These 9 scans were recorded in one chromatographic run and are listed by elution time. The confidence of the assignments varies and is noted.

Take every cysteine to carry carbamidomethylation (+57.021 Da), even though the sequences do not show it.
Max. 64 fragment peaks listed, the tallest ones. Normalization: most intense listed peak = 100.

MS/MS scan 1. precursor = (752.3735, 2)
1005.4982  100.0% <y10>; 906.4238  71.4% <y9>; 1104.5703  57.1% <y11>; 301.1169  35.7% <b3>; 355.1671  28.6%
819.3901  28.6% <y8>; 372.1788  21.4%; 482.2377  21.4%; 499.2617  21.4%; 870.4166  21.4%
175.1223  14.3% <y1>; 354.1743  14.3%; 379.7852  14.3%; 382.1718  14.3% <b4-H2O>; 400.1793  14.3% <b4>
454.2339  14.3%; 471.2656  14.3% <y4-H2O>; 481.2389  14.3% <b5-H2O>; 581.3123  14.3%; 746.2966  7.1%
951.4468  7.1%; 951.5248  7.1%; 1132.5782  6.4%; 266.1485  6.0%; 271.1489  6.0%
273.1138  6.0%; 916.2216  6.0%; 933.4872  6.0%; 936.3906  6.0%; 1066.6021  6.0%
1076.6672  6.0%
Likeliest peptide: EGNVVVSSGADNTVR (confidence 0.90)
Residues whose order the peaks leave open: E1-N3, S8-V14

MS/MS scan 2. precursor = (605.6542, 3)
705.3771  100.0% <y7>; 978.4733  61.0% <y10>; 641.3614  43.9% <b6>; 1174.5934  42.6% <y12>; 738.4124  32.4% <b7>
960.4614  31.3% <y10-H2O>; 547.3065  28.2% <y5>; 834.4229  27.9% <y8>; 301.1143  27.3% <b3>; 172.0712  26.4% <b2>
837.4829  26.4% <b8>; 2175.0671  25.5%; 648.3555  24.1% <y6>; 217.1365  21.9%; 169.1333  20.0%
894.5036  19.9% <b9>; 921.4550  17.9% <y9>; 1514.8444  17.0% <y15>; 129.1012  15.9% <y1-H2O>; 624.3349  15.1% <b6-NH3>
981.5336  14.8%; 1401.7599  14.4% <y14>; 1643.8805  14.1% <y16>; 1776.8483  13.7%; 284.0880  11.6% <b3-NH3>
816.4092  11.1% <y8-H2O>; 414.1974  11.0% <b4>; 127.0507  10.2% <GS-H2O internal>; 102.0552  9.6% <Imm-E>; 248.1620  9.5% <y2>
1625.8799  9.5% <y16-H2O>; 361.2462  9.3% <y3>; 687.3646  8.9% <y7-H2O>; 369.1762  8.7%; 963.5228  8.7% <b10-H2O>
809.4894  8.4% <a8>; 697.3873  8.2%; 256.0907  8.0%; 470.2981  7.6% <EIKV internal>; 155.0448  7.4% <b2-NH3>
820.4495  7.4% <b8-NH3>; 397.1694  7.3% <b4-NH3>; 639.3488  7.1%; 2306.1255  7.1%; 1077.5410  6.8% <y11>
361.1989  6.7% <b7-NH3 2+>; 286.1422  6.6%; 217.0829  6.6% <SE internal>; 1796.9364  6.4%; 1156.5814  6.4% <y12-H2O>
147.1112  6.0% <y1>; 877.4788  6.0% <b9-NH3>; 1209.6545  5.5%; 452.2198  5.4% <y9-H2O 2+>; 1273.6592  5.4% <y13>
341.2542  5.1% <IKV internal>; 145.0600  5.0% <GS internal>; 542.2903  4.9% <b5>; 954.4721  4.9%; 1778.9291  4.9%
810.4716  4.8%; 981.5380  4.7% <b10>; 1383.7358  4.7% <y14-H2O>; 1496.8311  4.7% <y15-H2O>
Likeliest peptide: GNEIKVPVGSEGTGELTK (confidence 0.99)
Residues whose order the peaks leave open: G1-N2, G14-E15

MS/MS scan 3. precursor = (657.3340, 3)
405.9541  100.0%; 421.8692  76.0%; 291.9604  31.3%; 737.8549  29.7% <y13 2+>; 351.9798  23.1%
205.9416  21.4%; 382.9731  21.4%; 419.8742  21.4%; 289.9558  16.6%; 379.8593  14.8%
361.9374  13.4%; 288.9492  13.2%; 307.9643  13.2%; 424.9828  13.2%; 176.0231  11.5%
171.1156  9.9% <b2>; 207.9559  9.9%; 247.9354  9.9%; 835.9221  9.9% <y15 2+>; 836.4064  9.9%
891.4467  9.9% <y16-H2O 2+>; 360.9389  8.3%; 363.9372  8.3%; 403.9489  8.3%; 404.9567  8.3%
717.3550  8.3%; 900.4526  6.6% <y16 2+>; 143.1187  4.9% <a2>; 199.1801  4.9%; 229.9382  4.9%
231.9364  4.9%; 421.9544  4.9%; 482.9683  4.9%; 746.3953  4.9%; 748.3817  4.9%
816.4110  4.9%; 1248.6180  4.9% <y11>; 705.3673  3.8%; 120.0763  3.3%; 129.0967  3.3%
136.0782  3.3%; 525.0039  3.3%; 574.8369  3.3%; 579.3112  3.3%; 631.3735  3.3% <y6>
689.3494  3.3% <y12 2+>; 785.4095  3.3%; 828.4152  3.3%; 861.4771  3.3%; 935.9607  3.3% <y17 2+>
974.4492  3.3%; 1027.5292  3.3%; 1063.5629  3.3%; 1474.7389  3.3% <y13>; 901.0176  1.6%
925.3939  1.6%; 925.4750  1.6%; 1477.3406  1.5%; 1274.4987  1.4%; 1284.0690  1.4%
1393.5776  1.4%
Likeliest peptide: VAEPVPEWNDTTVAGEKK (confidence 0.90)
Residues whose order the peaks leave open: P4-V5, W8-T12, V13-K18

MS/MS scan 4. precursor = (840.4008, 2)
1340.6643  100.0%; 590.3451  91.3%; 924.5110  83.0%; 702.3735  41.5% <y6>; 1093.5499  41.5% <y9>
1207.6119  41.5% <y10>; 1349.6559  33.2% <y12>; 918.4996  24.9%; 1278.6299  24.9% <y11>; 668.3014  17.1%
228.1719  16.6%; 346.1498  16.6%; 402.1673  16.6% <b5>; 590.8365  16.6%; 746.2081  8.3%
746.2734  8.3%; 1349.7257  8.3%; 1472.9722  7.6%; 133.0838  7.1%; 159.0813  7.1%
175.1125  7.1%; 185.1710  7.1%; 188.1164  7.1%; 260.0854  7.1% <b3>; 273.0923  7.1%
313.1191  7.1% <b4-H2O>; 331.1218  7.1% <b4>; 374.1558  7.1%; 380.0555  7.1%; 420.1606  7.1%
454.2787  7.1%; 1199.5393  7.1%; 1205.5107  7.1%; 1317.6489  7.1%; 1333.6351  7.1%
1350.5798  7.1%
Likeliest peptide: SGDAAANDYILEEGVR (confidence 0.90)
Residues whose order the peaks leave open: S1-D3, D8-I10, L11-R16

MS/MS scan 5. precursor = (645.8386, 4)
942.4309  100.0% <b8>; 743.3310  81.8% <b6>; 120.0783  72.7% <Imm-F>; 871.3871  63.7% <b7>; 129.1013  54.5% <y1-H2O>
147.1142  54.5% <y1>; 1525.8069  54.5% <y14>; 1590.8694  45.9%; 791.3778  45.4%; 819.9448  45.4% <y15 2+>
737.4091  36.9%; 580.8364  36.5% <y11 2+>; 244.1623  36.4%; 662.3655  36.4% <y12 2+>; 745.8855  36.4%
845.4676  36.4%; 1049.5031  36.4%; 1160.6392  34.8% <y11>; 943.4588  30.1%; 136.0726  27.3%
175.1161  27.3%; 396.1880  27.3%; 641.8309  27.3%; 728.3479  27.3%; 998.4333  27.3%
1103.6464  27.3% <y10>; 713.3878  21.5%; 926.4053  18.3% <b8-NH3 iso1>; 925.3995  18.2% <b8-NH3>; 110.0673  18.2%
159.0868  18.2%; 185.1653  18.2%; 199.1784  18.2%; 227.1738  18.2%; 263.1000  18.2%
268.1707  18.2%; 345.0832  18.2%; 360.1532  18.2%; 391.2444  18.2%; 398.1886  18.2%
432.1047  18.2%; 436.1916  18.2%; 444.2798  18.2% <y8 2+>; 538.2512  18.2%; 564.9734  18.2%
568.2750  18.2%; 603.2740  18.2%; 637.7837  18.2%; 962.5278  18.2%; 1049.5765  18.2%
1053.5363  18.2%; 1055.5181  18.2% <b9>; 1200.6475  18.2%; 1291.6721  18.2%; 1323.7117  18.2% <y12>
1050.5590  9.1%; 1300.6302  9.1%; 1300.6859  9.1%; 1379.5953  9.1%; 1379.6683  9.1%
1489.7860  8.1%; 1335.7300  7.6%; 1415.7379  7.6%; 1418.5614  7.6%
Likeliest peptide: SLHEFEQALTTYGSELKSDAIIK (confidence 0.90)
Residues whose order the peaks leave open: S1-E6, S14-E15, L16-I22

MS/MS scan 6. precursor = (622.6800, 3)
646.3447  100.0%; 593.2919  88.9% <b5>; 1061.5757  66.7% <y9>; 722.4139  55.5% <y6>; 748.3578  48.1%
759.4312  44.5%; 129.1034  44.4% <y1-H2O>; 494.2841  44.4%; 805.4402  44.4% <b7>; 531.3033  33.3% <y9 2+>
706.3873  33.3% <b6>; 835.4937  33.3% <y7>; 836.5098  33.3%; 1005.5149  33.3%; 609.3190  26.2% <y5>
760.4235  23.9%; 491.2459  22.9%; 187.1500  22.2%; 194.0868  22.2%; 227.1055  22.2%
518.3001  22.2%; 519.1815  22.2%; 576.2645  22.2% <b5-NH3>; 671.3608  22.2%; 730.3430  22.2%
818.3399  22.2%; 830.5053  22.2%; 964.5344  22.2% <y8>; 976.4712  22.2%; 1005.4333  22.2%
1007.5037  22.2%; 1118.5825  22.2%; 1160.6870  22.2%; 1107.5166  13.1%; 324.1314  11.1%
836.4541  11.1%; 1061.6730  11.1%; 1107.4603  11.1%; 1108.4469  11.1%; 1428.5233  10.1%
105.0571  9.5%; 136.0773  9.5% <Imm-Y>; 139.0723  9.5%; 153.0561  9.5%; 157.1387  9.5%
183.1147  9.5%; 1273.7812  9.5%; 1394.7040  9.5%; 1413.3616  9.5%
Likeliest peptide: TLTNYIVPELLDAYIK (confidence 0.90)
Residues whose order the peaks leave open: T1-Y5, D12-K16

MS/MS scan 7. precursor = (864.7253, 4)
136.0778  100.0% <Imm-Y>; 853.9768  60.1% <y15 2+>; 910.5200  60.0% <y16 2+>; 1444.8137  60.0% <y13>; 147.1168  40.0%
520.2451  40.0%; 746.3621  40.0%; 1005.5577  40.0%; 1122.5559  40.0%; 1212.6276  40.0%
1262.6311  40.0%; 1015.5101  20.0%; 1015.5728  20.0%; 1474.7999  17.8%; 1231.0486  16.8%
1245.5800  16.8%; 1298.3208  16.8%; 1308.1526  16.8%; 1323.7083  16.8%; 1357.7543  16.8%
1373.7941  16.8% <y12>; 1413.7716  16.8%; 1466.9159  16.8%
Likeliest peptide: YIQQFSVWKDELVLYVAPSALRPTMLFLK (confidence 0.60)

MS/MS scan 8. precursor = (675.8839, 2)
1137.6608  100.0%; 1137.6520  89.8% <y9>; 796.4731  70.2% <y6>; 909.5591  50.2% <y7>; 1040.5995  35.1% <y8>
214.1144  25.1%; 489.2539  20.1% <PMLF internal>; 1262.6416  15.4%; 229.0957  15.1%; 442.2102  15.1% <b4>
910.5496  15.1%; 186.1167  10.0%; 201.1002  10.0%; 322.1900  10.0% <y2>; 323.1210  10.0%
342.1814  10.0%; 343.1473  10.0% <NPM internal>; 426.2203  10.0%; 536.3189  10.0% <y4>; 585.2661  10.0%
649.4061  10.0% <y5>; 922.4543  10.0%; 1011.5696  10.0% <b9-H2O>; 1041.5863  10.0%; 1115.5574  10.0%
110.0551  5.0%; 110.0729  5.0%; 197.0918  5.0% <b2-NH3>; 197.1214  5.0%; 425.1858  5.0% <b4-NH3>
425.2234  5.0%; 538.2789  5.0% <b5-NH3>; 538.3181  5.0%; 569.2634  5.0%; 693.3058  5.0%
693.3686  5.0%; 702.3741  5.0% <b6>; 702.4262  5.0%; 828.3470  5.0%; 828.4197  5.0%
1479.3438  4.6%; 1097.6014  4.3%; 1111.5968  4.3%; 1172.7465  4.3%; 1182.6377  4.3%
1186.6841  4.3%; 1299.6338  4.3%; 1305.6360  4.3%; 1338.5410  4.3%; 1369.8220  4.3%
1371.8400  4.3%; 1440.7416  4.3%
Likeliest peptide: VNPMLFLTLFR (confidence 0.99)
Residues whose order the peaks leave open: V1-N2, T8-L9, F10-R11

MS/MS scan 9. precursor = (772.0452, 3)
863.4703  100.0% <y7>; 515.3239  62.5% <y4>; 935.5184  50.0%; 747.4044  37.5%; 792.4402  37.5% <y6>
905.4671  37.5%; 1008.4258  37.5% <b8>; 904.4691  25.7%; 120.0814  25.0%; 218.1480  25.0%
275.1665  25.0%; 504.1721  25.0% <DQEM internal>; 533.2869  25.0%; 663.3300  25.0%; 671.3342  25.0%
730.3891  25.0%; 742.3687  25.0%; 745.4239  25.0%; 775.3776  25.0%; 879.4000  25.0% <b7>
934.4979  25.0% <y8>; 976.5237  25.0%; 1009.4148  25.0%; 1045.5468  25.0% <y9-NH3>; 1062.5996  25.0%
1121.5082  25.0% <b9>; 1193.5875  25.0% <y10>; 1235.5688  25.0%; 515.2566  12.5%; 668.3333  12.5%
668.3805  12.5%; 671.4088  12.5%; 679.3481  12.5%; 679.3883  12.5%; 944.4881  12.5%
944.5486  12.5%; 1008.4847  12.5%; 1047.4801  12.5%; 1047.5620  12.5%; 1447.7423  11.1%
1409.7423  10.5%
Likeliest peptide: VDQEMLYEIMQAANYLNIR (confidence 0.90)
Residues whose order the peaks leave open: V1-Y7, M10-Q11, N14-Y15, L16-R19

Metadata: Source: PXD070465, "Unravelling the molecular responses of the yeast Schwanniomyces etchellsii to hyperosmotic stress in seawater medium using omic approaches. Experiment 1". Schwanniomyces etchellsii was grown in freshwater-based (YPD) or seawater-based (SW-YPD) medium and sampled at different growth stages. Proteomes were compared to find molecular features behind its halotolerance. The sample: organism: Schwanniomyces etchellsii; strain: CECT 11406; material: yeast cells. Proteins were digested with trypsin. Data were collected on TripleTOF 6600+.